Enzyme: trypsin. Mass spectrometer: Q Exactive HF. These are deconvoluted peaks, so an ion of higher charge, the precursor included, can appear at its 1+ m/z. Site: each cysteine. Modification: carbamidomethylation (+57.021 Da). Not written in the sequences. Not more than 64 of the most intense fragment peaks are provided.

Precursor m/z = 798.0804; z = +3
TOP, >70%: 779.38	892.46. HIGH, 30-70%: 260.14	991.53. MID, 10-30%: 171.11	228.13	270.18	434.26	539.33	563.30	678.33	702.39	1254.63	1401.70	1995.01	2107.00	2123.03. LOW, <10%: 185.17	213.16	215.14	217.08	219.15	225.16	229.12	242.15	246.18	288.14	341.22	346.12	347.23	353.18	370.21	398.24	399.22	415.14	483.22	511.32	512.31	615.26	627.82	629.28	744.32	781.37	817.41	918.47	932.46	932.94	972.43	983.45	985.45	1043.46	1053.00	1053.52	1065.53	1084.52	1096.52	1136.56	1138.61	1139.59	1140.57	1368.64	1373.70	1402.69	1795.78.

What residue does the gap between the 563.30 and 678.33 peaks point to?
The separation is 115.03, consistent with aspartate (D) at residue mass 115.03.

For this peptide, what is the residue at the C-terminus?
The residue is lysine (K).

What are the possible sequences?
1) GLVQLQQEKDN(+0.98)FVITDESTVK, probability 85%

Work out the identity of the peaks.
{"y2+ +VK": 246.18, "y3+ +T": 347.23, "y4+ +S": 434.26, "y5+ +E": 563.30, "y6+ +D": 678.33, "y7+ +T": 779.38, "y8+ +I": 892.46, "y9+ +V": 991.53, "y10+ +F": 1138.61, "y12+ +DN(+0.98)": 1368.64, "y17+": 1995.01, "y18+ +Q": 2123.03, "b2+ +GL": 171.11, "b3+ +V": 270.18, "b4+ +Q": 398.24, "b5+ +L": 511.32, "b10+": 1139.59, "b11+ +N(+0.98)": 1254.63, "b11++": 627.82, "b12+ +F": 1401.70, "y16-H2O++": 932.46, "y16-NH3++": 932.94, "y18-NH3++": 1053.52, "b19-NH3++": 1065.53, "a12+": 1373.70, "int. LV-CO": 185.17, "int. LV": 213.16, "int. IT": 215.14, "int. TD": 217.08, "int. VQ": 228.13, "int. QL": 242.15, "int. LVQ": 341.22, "int. TDE": 346.12, "int. QLQ": 370.21}

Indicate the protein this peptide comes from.
ATP-dependent RNA helicase DOB1 (BJF96_g3877, A0AA44WN79), residues 646 to 666 (other genes whose proteins hold it: 1).

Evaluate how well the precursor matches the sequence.
The mass error is +1.0 ppm, as the calculated m/z is 798.0796.